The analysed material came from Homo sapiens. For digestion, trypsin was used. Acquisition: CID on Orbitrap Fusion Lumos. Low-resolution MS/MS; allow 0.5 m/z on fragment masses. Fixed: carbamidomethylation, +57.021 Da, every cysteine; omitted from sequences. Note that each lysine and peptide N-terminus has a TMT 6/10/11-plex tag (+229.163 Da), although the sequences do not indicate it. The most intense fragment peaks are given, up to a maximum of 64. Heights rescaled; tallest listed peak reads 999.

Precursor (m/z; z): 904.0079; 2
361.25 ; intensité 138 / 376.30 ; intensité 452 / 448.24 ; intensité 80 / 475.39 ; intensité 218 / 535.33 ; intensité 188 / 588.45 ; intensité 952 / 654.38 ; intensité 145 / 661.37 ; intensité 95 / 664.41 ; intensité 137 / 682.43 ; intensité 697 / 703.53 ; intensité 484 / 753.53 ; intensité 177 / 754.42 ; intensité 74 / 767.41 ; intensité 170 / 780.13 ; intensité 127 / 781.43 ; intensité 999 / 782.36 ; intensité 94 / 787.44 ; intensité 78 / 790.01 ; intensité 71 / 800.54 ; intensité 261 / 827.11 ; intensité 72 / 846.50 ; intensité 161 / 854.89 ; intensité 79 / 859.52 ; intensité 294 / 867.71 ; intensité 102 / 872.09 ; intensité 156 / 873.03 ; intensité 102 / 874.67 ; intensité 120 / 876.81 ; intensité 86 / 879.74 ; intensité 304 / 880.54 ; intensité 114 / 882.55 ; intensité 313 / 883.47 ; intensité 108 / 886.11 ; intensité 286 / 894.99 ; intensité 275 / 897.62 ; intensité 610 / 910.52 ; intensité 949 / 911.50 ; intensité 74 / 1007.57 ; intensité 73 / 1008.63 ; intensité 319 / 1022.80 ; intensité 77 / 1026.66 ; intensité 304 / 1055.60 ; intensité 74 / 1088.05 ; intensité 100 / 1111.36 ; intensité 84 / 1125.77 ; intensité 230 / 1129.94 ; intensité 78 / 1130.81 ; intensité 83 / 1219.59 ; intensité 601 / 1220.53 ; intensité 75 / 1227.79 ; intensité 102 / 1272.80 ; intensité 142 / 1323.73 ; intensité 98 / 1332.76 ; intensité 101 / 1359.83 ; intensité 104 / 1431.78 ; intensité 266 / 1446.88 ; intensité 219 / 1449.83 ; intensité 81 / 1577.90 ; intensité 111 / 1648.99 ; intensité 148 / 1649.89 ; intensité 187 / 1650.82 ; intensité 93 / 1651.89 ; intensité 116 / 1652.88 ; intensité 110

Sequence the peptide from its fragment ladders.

Precursor neutral mass is 1806.001 Da (m/z 904.0079, charge state 2+).

With water plus a proton (19.018) as the starting point, the y ladder from the C-terminus reads:
y1 376.30: +357.28 = K(+229.16)
y2 475.39: +99.09 = V
y3 588.45: +113.06 = L/I
y4 703.53: +115.08 = D
y5 800.54: +97.01 = P
y6 897.62: +97.08 = P
y7 1026.66: +129.04 = E
y8 1125.77: +99.11 = V
y9 1272.80: +147.03 = F
y10 1359.83: +87.03 = S
y11 1446.88: +87.05 = S
Last y -> MH+ (whole peptide): 360.13 = M with the terminal +229.16

With a proton (1.007) as the starting point, the b ladder from the N-terminus reads:
b1 361.25: +360.24 = M with the terminal +229.16
b2 448.24: +86.99 = S
b3 535.33: +87.09 = S
b4 682.43: +147.10 = F
b5 781.43: +99.00 = V
b6 910.52: +129.09 = E
b7 1007.57: +97.05 = P
b9 1219.59: +212.02 = a gap that fits D + P, or L/I + V (order open)
b10 1332.76: +113.17 = L/I
b11 1431.78: +99.02 = V
From the last b ion up to MH+ less water: 357.22 = K(+229.16)

The matching peptide is MSSFVEPPDIVK; 1806.000 Da is its calculated mass. Caveat: nothing in these steps tells L from I.

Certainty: confident
Annotation: 361.25 is b1, 376.30 is y1, 448.24 is b2, 475.39 is y2, 535.33 is b3, 588.45 is y3, 654.38 is a4, 664.41 is b4-H2O, 682.43 is b4, 703.53 is y4, 753.53 is a5, 781.43 is b5, 782.36 is b5 iso1, 800.54 is y5, 882.55 is a6, 894.99 is precursor-H2O(2+), 897.62 is y6, 910.52 is b6, 911.50 is b6 iso1, 1007.57 is b7, 1026.66 is y7, 1125.77 is y8, 1219.59 is b9, 1220.53 is b9 iso1, 1272.80 is y9, 1332.76 is b10, 1359.83 is y10, 1431.78 is b11, 1446.88 is y11